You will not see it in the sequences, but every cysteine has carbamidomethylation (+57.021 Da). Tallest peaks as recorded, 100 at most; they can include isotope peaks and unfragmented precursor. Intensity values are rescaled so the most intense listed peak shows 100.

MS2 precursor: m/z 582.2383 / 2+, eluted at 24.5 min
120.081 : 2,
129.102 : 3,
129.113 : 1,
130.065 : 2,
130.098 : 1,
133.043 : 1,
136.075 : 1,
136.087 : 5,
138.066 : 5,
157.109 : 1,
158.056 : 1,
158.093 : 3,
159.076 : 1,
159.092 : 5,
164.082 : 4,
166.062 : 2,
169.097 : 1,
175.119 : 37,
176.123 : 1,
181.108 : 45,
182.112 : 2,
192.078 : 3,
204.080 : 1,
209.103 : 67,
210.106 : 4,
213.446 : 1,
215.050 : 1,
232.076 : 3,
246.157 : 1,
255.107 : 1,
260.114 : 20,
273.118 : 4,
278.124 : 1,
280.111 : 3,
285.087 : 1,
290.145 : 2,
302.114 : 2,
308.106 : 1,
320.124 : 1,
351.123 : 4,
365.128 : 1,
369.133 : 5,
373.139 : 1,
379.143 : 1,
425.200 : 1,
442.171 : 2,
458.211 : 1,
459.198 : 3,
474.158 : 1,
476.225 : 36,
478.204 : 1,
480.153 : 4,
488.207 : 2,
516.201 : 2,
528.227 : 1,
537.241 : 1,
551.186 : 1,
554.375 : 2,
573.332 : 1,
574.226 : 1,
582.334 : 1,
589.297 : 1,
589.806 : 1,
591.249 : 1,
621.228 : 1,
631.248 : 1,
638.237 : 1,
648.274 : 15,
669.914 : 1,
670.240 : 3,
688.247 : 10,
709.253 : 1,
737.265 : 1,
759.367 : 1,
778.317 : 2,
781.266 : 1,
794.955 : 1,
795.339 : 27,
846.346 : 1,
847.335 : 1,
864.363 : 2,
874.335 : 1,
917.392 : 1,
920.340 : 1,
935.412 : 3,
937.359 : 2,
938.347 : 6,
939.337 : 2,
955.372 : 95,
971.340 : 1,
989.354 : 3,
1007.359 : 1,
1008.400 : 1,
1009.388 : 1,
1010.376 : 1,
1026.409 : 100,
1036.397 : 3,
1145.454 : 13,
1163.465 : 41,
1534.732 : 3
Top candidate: HACFGDWDR
Confidence in the match: high, 99%
Explained intensity: 85%
Organism: Homo sapiens
Residues whose order the peaks leave open: none
Assigned peaks:
imm F	120.081
imm R	129.113
imm C(cam)	133.043
y1-H2O+	157.109
y1-NH3+	158.093
imm W	159.092
y1+	175.119
y1+ isotope	176.123
a2+	181.108
a2+ isotope	182.112
int(AC-CO)	204.080
b2+	209.103
b2+ isotope	210.106
int(AC)	232.076
y2-NH3+	273.118
int(CF-CO)	280.111
y2+	290.145
int(DW)	302.114
int(CF)	308.106
int(FGD)	320.124
b3-H2O+	351.123
int(CFG)	365.128
b3+	369.133
int(ACF)	379.143
y3-H2O+	458.211
y3-NH3+	459.198
int(GDWD)	474.158
y3+	476.225
int(CFGD)	480.153
a4+	488.207
b4+	516.201
y4-NH3+	574.226
y4+	591.249
y5-NH3+	631.248
y5+	648.274
b6-H2O+	670.240
b6+	688.247
y6-NH3+	778.317
y6+	795.339
b7+	874.335
y7-H2O+	937.359
y7-NH3+	938.347
y7+	955.372
b8-H2O+	971.340
b8+	989.354
y8-H2O+	1008.400
y8-NH3+	1009.388
y8+	1026.409
precursor+	1163.465

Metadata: Organism: Homo sapiens. The study compares the glomerular proteome of two forms of C3 glomerulopathy, dense deposit disease and C3 glomerulonephritis, to explain why deposits appear dense only in dense deposit disease. Glomeruli were laser-microdissected from kidney biopsies of patient cases and controls and analysed by label-free LC-MS/MS. Proteins were digested with trypsin.